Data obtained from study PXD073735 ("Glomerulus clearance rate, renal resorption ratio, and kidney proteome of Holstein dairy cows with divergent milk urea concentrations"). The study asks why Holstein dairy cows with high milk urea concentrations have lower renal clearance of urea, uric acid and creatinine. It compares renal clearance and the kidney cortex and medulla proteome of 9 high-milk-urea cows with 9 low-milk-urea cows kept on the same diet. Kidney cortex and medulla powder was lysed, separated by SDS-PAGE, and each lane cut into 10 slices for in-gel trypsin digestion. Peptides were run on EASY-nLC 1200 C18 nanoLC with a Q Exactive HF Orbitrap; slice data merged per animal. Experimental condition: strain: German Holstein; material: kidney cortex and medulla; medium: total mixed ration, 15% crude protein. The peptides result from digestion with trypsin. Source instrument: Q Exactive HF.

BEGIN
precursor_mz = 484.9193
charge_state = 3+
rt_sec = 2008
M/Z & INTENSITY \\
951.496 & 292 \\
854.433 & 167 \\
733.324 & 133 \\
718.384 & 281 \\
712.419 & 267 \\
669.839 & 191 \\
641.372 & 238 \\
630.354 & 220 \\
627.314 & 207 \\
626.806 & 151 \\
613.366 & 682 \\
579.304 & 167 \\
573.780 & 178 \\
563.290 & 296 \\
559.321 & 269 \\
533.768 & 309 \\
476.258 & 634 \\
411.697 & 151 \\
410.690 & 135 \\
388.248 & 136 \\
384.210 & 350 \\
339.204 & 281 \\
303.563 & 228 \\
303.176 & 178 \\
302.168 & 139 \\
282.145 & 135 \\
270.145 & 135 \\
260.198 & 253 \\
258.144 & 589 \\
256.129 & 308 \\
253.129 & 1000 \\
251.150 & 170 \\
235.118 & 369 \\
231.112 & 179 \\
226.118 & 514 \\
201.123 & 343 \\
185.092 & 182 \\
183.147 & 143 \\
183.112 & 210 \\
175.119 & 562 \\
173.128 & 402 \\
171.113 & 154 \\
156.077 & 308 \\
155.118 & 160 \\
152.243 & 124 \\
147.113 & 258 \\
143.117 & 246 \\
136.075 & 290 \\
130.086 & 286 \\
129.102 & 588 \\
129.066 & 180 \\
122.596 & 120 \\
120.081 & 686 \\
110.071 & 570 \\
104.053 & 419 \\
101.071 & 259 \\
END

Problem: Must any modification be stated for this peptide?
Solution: The answer is yes: deamidation on N13.

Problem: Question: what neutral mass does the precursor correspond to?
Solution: Subtract 1.00728 from the m/z and multiply the result by 3: 1451.736 Da.

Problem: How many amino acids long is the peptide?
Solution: Residue count: 14.

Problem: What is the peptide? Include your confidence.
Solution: {"LSSVDPSHAAVVN(deam)R": "highly likely, 95%"}

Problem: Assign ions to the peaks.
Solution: 110.071 -> imm(H) | 173.128 -> a2 | 175.119 -> y1 | 183.112 -> b2-H2O | 201.123 -> b2 | 270.145 -> b3-H2O | 384.210 -> y7(2+) | 476.258 -> y9(2+) | 533.768 -> y10(2+) | 559.321 -> y5 | 563.290 -> internal PSHAAV | 626.806 -> y12(2+) | 627.314 -> y12(2+)+i | 630.354 -> y6 | 854.433 -> y8 | 951.496 -> y9